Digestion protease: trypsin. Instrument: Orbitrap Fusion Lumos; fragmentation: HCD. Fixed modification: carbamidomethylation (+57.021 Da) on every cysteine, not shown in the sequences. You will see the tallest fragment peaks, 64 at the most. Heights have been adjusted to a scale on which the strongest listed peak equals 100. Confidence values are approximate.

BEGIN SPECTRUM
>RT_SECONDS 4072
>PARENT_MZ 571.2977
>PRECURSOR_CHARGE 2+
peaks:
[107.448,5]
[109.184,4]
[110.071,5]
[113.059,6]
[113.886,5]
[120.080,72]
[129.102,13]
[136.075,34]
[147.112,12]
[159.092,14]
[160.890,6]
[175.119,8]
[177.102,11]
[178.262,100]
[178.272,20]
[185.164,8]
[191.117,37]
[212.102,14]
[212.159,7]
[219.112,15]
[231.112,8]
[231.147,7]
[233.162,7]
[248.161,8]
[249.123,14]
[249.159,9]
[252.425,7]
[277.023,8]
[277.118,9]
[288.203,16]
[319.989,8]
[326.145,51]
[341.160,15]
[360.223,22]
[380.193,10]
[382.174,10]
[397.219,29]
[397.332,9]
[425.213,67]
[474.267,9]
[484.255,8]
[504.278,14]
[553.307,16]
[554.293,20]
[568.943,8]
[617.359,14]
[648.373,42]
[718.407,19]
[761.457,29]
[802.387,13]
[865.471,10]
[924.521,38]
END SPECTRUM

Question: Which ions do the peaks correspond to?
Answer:
175.119	y1
288.203	y2
504.278	y4
617.359	y5
718.407	y6
865.471	y7
277.118	b2
249.123	a2
120.080	imm(F)

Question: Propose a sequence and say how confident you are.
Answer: {"EFFTLTDLR": 0.99}
Looks chimeric with: AFYLGSMLIK [z=2] - y1 147.112, b2 219.112, b3 382.174, y6 648.373, y7 761.457, y8 924.521